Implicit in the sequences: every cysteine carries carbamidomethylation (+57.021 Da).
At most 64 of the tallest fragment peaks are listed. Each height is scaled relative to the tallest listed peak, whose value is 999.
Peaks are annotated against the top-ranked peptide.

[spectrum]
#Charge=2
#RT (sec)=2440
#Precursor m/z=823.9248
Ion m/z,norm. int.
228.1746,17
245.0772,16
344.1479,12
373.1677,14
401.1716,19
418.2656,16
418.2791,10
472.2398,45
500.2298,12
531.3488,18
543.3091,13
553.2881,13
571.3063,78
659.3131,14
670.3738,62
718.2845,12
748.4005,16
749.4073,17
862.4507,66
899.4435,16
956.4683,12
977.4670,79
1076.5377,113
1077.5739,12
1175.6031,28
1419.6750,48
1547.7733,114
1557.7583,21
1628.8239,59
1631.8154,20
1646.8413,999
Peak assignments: 418.2656 [y4], 531.3488 [y5], 748.4005 [y7], 862.4507 [y8], 977.4670 [y9], 1076.5377 [y10], 1175.6031 [y11], 1419.6750 [y13], 1547.7733 [y14], 472.2398 [b4], 571.3063 [b5], 670.3738 [b6], 899.4435 [b8], 956.4683 [b9], 543.3091 [a5], 1646.8413 [parent], 373.1677 [int KDE]
Top candidate: VKDEVVDNGCLSALK [0.99]
Modifications: only the fixed ones
Mass error: +0.3 ppm
Explained intensity: 87%
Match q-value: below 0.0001
Observed mass: 1645.835 Da

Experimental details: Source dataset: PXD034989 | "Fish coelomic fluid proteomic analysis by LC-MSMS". The protein sample was treated with trypsin for digestion. Data acquired on timsTOF Pro.